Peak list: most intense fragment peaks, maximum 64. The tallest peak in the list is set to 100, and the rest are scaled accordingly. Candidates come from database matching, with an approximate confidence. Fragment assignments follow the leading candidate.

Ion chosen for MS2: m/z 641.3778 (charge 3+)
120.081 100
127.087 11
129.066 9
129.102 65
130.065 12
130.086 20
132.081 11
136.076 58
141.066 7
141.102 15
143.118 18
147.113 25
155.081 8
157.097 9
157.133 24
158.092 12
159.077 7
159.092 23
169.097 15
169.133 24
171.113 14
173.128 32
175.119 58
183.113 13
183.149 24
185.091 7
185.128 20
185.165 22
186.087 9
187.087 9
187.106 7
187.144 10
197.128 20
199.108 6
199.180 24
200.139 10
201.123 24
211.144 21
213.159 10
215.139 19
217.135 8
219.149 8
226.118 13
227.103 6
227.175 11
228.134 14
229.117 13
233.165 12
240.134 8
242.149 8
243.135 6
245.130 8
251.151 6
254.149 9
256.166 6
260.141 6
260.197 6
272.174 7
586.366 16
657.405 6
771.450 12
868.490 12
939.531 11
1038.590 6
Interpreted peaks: 175.119 -> y1; 586.366 -> y5; 657.405 -> y6; 771.450 -> y7; 187.106 -> b2; 868.490 -> b8; 939.531 -> b9; 1038.590 -> b10; 158.092 -> y1-NH3; 169.097 -> b2-H2O
Call: VSTRPVLDAVINAGILQR
ID confidence: high
Modifications: none
Chemical formula: C84H148N26O25
Bonds covered: 8 of 17

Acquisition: Sample conditions: organism: wastewater treatment plant microbial community; extract: total protein, tryptic peptides. Protein digestion was performed with trypsin. Acquisition: HCD on Q Exactive Plus.